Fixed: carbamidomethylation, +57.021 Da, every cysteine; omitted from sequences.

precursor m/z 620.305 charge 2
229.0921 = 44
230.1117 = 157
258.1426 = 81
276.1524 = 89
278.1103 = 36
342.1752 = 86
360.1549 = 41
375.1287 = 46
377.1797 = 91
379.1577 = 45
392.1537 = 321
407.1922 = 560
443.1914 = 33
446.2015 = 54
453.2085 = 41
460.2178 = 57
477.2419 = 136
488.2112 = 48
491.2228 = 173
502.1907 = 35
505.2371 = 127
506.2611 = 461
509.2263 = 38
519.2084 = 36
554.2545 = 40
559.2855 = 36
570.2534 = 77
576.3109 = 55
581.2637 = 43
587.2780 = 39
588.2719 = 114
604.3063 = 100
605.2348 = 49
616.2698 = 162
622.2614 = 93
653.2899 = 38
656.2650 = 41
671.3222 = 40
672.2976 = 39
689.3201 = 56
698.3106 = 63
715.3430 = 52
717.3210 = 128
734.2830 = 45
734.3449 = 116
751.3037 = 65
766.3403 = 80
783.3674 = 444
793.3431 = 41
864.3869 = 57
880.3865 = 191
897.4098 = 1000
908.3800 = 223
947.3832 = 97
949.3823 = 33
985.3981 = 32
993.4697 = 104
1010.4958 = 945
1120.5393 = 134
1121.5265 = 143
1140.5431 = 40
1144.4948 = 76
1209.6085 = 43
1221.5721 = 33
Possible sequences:
1. TQINNYVMEK [near certain, 99%]
Modified residues: none
Chemical formula: C53H86N14O18S
Theoretical neutral mass: 1238.5965 Da
Matched intensity: 70%
Cleavages seen: 6 of 9
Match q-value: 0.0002
Protein's organism: Mus musculus
Residues whose order the peaks leave open: T1-Q2, N5-Y6, E9-K10
Explained peaks: 229.0921 internal NN; 230.1117 b2; 258.1426 y2-H2O; 276.1524 y2; 278.1103 internal NY; 342.1752 internal INN; 360.1549 internal VME; 377.1797 internal NYV; 392.1537 internal NNY; 407.1922 y3; 491.2228 internal NNYV; 505.2371 internal INNY; 506.2611 y4; 554.2545 b5-NH3; 717.3210 b6-NH3; 734.3449 b6; 766.3403 y6-NH3; 783.3674 y6; 880.3865 y7-NH3; 897.4098 y7; 993.4697 y8-NH3; 1010.4958 y8; 1120.5393 y9-H2O; 1121.5265 y9-NH3

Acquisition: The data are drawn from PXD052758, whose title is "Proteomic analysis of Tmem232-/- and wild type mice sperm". The sample under study is from Mus musculus. Sample conditions: material: sperm from caudal epididymis; time: 8 weeks old; multiplexed genotypes: Tmem232 knockout and wild type. Protease for the digest: trypsin. What were the spectra measured on? timsTOF Pro. Fragment peaks have been charge-reduced to 1+ wherever their charge could be determined.